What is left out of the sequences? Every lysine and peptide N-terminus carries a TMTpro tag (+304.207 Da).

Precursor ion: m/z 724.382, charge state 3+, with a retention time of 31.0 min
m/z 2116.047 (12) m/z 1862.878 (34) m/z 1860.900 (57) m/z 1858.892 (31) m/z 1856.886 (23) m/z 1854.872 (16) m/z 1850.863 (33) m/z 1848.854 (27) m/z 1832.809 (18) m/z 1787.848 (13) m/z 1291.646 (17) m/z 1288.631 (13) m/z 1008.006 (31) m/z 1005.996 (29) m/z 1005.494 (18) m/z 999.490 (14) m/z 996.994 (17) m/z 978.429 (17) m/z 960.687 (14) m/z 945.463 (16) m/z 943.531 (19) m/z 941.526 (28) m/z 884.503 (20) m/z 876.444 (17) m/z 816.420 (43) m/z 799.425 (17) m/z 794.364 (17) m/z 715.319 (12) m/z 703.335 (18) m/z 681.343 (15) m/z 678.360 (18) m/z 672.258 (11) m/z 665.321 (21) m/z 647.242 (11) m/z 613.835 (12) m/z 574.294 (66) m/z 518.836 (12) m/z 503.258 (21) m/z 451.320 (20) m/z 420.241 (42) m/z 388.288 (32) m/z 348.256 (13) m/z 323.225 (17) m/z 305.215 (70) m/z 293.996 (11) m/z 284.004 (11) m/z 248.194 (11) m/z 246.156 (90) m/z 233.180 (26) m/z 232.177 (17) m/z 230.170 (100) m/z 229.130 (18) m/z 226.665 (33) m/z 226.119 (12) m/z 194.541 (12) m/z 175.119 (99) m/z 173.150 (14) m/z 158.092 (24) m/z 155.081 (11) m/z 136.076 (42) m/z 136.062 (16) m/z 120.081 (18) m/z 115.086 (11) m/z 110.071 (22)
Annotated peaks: 175.119 is y1 | 246.156 is y2 | 503.258 is y4 | 574.294 is y5 | 703.335 is y6 | 816.420 is y7 | 945.463 is y8 | 876.444 is y12(2+) | 420.241 is b1 | 665.321 is b3 | 794.364 is b4 | 613.835 is b5(2+) | 678.360 is b6(2+) | 799.425 is b8(2+) | 158.092 is y1-NH3 | 229.130 is y2-NH3 | 305.215 is tag ion
ID: DMNEKELEAQEAR 99%
Mods: only the fixed ones
Matched intensity: 38%
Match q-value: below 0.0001
Measured neutral mass: 2170.124 Da
Order not shown by the fragments: M2-N3, Q10-E11

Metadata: Origin (species): Homo sapiens. The proteins underwent trypsin digestion. Acquisition: HCD on Orbitrap Exploris 480.